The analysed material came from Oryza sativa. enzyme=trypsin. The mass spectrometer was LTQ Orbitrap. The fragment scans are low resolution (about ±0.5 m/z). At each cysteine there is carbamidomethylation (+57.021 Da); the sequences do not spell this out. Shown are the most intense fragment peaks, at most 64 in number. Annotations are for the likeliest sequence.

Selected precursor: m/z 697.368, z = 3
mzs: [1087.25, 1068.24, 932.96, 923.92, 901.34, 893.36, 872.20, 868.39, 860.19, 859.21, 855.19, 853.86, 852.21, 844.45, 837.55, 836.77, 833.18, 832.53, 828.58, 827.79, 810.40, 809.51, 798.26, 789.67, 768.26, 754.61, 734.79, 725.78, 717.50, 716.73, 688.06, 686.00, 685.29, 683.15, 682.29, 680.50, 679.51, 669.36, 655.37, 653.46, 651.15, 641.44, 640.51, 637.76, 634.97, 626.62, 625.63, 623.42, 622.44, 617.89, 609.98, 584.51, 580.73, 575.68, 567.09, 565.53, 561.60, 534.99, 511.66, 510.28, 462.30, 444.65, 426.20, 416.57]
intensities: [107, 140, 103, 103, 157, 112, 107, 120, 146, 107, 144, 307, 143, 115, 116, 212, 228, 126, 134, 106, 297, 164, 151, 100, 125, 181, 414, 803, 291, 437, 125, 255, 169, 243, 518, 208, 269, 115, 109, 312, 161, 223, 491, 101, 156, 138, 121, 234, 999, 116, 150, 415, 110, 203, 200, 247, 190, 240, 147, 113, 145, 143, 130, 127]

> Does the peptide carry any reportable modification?
Modifications to report: none.

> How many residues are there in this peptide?
The peptide is 21 residues long.

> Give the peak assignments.
  565.53 y4
  622.44 y5
  810.40 y7
  561.60 y10^2+
  609.98 y11^2+
  789.67 y15^2+
  833.18 y16^2+
  534.99 b12^2+
  584.51 b13^2+
  734.79 b16^2+
  623.42 y5 13C

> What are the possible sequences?
#1 AAVLASNSGTPVVITSGFENR [99%]

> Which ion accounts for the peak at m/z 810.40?
m/z 810.40 is identified as y7, representing the last 7 residues (TSGFENR), charge 1+.

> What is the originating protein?
Delta-1-pyrroline-5-carboxylate synthase 1 (P5CS1, O04226), residues 245 to 265; number of other genes with the same peptide: 2.

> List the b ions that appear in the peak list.
b12, b13 and b16.

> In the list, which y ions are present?
y4, y5, y7, y10, y11, y15 and y16.